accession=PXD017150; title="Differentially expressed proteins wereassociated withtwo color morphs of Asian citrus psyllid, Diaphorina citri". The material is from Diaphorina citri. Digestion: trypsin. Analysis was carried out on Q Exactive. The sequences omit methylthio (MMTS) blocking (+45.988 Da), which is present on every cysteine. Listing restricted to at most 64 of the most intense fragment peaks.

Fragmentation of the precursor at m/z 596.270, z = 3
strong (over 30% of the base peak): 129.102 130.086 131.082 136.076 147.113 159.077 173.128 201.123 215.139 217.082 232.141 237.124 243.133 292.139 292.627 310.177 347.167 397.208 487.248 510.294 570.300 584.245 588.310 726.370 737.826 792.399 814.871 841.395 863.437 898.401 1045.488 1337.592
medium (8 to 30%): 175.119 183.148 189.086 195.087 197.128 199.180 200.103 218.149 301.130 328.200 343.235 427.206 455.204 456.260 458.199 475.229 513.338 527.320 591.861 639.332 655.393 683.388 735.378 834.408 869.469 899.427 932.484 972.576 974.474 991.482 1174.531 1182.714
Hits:
1. ASPGHYEFGN(+0.98)SELSYK - 99%
Modifications: deamidation on N10
Chemical formula: C80H111N19O28
Theoretical neutral mass: 1785.7846 Da
Source protein: PDZ and LIM domain protein 3 isoform X1 (LOC103517780, A0A1S3DG36)
Location: 203-218
Species: Diaphorina citri
Neutral mass: 1785.788 Da
Assigned peaks:
- 131.082: a2
- 136.076: Imm-Y
- 129.102: y1-H2O
- 147.113: y1
- 292.139: int. PGH
- 397.208: y3
- 159.077: b2
- 584.245: int. PGHYE
- 1045.488: y9
- 726.370: y6
- 510.294: y4
- 130.086: y1-NH3
- 310.177: y2
- 1337.592: y11
- 814.871: y14^2+
- 841.395: y7
- 737.826: y12^2+
- 455.204: int. PGHY
- 1174.531: y10
- 639.332: y5